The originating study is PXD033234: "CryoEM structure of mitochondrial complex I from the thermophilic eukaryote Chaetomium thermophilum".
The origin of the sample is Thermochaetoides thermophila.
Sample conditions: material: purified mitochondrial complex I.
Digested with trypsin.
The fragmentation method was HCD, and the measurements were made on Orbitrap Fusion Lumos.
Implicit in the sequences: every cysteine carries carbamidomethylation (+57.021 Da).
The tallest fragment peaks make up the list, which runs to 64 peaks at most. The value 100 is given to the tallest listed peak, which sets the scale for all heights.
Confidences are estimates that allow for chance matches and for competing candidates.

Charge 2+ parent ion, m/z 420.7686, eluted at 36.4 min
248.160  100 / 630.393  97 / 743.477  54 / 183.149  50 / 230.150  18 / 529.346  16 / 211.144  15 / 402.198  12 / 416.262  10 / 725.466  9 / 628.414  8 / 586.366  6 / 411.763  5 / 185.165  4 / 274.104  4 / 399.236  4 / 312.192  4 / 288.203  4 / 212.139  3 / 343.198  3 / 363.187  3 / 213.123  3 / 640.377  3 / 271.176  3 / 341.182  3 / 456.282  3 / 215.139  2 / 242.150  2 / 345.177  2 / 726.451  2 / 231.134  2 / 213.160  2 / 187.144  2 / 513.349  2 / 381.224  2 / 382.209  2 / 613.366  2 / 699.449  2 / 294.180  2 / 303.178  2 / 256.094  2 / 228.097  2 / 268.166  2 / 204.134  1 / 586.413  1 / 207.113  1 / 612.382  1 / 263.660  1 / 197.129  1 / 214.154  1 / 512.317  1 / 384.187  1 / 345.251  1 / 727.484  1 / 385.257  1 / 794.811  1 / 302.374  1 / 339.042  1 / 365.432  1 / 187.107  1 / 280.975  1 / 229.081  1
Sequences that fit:
#1 PLTLQLR (99%)
PTMs: none; Formula: C38H69N11O10; Precursor mass error: -0.3 ppm; Bond coverage: 5 of 6; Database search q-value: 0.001; Protein: Calcineurin-like phosphoesterase domain-containing protein (CTHT_0030330, G0S3R3); Organism: Chaetomium thermophilum; Precursor neutral mass: 839.523 Da
Explained peaks: y2 288.203 | y3 416.262 | y4 529.346 | y5 630.393 | y6 743.477 | b2 211.144 | b3 312.192 | y2-NH3 271.176 | y3-NH3 399.236 | y4-NH3 512.317 | y5-H2O 612.382 | y5-NH3 613.366 | y6-H2O 725.466 | y6-NH3 726.451 | b3-H2O 294.180 | a2 183.149 | precursor-H2O^2+ 411.763 | internal LT-CO 187.144 | internal LT-H2O 197.129 | internal LQ-CO 214.154 | internal LT 215.139 | internal LQ 242.150 | internal TLQ 343.198 | internal LTLQ 456.282